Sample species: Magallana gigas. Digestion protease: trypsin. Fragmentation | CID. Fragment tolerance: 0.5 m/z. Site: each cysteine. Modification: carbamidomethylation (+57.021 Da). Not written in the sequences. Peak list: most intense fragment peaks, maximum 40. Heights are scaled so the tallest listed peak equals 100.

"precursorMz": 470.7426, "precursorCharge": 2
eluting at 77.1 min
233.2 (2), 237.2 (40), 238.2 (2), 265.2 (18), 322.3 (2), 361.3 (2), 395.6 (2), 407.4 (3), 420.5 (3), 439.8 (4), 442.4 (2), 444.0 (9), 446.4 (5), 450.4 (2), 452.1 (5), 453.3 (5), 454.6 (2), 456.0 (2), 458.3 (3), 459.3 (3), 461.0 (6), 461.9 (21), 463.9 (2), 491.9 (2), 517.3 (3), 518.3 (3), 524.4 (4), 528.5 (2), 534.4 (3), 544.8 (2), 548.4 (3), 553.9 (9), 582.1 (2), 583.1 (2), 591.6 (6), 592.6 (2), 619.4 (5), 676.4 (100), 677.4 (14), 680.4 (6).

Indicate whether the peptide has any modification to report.
No, nothing to report.

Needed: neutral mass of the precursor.
The calculation (m/z − 1.00728) × 2 returns 939.471 Da.

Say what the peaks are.
y3 +FLK 407.4
y5 +PD 619.4
y6 +G 676.4
b2 +TY 265.2
b3 +G 322.3
b5 +PD 534.4
a2 237.2
p-H2O²⁺ 461.9
y6 iso1 677.4

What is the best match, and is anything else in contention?
TYGPDFLK
How sure: probable